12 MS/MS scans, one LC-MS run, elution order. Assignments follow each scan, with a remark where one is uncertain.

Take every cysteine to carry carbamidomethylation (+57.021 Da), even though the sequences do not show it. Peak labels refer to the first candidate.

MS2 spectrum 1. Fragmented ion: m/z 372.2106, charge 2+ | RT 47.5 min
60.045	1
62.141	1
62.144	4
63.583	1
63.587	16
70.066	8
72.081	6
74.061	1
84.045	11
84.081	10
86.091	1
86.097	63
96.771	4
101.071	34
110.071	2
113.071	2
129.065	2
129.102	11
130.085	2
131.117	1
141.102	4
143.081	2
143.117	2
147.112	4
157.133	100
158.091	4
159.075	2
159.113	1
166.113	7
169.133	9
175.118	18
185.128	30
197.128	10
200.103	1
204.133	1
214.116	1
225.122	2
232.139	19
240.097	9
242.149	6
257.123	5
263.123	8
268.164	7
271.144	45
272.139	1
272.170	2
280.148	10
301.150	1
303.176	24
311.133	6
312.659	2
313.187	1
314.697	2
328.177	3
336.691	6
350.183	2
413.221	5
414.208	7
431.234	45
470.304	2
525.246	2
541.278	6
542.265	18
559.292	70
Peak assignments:
  84.045 imm Q-17
  86.097 imm L/I
  101.071 imm Q
  129.065 AG internal
  157.133 a2
  158.091 y1-17
  175.118 y1
  185.128 b2
  200.103 QA internal
  232.139 y2
  242.149 LQ internal
  257.123 QQ internal
  280.148 y5^2
  303.176 y3
  313.187 b3
  328.177 y6-17^2
  336.691 y6^2
  413.221 y4-18
  414.208 y4-17
  431.234 y4
  542.265 y5-17
  559.292 y5
Leading candidate: ALQQAGR, fairly high, 95%
Modified residues: none; Molecular formula: C30H54N12O10; Calculated monoisotopic mass: 742.4086 Da; Error: -2.6 ppm; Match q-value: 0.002

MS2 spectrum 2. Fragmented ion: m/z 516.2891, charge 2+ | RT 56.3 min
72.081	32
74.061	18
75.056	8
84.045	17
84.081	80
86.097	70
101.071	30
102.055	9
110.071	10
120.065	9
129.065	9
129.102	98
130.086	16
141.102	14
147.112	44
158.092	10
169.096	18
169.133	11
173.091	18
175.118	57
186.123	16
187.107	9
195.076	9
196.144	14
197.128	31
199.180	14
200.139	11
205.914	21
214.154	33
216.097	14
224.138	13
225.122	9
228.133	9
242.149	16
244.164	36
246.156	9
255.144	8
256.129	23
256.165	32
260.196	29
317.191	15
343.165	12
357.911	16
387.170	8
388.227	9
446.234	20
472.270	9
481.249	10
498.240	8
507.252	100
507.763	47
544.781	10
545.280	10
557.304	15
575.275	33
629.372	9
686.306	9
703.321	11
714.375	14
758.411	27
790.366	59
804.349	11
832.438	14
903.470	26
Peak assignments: nothing assigned
Leading candidate: unknown

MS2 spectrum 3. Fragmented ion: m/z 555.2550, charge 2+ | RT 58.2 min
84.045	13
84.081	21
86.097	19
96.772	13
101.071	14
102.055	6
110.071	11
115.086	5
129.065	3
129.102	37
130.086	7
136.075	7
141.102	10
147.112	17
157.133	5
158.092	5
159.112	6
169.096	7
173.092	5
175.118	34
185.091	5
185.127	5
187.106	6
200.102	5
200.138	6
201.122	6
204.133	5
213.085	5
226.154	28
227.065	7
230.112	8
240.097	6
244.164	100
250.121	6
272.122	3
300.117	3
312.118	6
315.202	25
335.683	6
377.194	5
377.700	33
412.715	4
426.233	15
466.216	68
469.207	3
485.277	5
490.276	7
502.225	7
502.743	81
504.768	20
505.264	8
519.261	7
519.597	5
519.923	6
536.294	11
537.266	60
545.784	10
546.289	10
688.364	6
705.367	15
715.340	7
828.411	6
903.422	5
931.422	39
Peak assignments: nothing assigned
Leading candidate: unknown

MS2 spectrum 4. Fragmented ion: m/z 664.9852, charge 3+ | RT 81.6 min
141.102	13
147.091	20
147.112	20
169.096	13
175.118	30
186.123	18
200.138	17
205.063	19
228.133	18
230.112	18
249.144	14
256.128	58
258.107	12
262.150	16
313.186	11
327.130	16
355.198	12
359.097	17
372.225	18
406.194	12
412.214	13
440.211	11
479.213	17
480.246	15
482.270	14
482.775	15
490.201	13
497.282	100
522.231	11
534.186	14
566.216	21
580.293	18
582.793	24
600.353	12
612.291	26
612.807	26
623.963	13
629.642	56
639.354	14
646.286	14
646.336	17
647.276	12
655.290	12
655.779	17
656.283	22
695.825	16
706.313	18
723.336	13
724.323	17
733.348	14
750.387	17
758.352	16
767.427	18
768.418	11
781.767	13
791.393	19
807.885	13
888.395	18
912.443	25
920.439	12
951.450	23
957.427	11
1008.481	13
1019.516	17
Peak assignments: nothing assigned
Leading candidate: no peptide assigned

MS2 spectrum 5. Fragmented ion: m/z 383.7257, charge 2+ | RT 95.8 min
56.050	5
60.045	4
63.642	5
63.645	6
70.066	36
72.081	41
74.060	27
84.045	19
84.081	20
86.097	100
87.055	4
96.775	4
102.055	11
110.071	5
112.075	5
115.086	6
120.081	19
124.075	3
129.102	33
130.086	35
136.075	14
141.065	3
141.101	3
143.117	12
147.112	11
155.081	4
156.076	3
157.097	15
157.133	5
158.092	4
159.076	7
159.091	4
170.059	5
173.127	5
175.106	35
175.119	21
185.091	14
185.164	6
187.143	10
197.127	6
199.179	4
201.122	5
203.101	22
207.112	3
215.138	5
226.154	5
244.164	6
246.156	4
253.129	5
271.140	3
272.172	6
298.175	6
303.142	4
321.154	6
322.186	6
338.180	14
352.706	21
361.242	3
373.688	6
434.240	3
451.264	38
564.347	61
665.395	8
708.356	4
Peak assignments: nothing assigned
Leading candidate: unassigned

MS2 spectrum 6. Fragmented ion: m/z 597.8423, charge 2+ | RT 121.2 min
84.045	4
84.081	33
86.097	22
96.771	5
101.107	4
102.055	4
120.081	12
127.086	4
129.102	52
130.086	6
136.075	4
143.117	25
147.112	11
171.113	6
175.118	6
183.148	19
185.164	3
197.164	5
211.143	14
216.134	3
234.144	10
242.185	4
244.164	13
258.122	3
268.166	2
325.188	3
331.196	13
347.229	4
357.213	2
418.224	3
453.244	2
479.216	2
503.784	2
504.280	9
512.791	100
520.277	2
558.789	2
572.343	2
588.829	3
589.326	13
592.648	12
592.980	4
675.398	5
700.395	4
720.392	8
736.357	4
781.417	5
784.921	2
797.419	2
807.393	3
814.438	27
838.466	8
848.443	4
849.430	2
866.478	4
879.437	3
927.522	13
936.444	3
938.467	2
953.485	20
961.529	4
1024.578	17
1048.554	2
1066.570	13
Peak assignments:
  84.045 imm E-18
  84.081 imm K-17
  86.097 imm L/I
  101.107 a1
  102.055 imm E
  129.102 y1-18
  130.086 y1-17
  136.075 imm Y
  147.112 y1
  242.185 b2
  347.229 y3
  588.829 prec-18^2
  589.326 prec-17^2
  848.443 b7
  953.485 y8
  1048.554 b9
  1066.570 y9
Leading candidate: KIENYSLSIK, very low, 25%; alternatively KIENYSLISK, very low, 15%; alternatively something unlisted, low, 60%
These differ by one swap of neighbours.

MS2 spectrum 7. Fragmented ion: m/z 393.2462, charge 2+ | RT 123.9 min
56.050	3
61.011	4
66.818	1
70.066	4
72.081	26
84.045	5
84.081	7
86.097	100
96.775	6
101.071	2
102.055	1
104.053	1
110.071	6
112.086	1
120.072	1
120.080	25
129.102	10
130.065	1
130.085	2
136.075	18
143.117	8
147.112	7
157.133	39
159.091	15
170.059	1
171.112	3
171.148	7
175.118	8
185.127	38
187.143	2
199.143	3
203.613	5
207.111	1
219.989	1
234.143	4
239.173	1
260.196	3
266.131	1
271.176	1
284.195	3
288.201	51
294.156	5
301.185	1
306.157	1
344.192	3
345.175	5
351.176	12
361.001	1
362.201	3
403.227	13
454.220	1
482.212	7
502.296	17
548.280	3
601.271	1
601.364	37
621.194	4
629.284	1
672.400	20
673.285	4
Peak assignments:
  72.081 imm V
  86.097 imm L/I
  112.086 imm R-17
  143.117 AV-28 internal
  157.133 a2
  171.112 AV internal
  171.148 VV-28 internal
  175.118 y1
  185.127 b2
  199.143 VV internal
  271.176 y2-17
  284.195 b3
  288.201 y2
  301.185 y5^2
  403.227 y3
  502.296 y4
  601.364 y5
  672.400 y6
Leading candidate: LAVVDLR, fairly high, 95%
Modified residues: none; Molecular formula: C35H64N10O10; Calculated monoisotopic mass: 784.4807 Da; Error: -3.6 ppm; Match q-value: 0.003

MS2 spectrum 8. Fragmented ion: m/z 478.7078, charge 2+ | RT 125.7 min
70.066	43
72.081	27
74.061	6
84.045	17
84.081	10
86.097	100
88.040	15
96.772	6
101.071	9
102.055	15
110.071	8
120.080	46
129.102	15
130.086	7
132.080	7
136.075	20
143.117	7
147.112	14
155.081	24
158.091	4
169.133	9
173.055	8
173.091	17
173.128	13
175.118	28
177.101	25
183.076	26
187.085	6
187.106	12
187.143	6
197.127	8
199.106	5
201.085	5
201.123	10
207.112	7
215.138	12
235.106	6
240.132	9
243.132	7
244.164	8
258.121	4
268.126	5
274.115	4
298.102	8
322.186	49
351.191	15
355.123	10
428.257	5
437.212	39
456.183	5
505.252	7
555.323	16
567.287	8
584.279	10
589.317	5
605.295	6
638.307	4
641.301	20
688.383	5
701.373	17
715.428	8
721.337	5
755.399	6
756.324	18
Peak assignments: nothing assigned
Leading candidate: unknown

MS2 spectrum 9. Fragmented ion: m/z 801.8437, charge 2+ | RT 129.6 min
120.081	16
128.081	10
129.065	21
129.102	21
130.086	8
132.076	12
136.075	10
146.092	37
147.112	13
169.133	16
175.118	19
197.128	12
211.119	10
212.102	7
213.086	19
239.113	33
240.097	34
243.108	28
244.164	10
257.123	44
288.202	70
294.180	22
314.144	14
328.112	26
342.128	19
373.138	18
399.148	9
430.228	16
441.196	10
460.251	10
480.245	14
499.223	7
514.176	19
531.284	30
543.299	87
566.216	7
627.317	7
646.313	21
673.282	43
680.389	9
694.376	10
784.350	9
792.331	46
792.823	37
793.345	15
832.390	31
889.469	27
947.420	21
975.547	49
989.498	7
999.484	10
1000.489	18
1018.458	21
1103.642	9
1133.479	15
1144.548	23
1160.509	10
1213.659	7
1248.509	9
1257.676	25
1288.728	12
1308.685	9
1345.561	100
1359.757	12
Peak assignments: nothing assigned
Leading candidate: unassigned

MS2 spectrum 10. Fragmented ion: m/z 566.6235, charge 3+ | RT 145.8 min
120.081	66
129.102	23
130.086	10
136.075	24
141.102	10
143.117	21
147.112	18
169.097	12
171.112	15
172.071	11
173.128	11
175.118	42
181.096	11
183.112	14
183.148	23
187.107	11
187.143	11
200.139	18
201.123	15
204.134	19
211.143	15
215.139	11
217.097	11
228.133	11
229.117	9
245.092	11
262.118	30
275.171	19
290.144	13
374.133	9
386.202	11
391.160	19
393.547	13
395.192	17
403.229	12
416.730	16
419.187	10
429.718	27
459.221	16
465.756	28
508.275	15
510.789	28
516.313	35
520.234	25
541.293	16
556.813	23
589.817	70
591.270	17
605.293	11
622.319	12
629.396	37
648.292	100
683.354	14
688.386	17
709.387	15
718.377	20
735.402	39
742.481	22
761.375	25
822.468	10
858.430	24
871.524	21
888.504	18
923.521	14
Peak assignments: nothing assigned
Leading candidate: no peptide assigned

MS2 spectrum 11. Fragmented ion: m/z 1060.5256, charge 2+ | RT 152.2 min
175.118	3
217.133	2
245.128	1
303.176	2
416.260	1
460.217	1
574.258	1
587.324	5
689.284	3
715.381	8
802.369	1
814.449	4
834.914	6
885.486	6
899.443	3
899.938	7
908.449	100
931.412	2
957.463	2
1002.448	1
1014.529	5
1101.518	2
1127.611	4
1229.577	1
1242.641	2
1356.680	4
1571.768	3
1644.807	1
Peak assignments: nothing assigned
Leading candidate: unidentified

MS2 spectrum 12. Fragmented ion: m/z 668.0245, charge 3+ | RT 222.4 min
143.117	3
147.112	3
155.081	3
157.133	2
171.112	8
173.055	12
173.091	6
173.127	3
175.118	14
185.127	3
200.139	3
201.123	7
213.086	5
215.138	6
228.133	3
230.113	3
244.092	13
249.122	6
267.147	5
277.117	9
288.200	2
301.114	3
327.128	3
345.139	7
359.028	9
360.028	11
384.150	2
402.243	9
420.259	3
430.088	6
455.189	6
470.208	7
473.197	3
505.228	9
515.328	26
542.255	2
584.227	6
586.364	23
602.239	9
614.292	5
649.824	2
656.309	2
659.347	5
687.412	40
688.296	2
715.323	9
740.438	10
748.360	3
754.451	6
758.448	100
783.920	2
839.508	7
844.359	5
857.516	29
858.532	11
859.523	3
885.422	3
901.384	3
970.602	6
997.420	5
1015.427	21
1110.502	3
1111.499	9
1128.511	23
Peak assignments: nothing assigned
Leading candidate: none found

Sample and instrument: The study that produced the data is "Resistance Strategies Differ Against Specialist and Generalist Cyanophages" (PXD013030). Sample conditions: organism: Synechococcus; treatment: cyanophage infection. Enzyme: trypsin. MS/MS on Q Exactive, fragmentation by HCD.